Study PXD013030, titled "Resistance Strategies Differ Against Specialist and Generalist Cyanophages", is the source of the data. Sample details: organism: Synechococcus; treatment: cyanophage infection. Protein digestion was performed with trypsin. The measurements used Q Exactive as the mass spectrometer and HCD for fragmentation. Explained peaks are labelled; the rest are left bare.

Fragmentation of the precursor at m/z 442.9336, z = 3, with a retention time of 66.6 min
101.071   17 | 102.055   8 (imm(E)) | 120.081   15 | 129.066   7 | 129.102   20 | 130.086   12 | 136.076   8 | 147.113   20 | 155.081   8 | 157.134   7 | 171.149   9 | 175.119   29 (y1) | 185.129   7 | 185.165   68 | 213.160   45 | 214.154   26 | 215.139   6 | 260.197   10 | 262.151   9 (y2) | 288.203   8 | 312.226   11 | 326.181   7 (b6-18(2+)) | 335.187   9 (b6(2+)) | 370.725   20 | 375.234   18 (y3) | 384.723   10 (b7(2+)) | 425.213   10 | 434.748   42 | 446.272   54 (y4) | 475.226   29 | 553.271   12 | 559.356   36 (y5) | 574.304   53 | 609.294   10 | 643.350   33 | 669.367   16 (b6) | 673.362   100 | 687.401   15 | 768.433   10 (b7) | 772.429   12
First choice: RKPTGEVLAISR - near certain, 99%
Chemical formula: C57H103N19O17
Calculated monoisotopic mass: 1325.7779 Da
Bond coverage: 6 of 11
Observed mass: 1325.779 Da
Peptide ends: one end was not made by the enzyme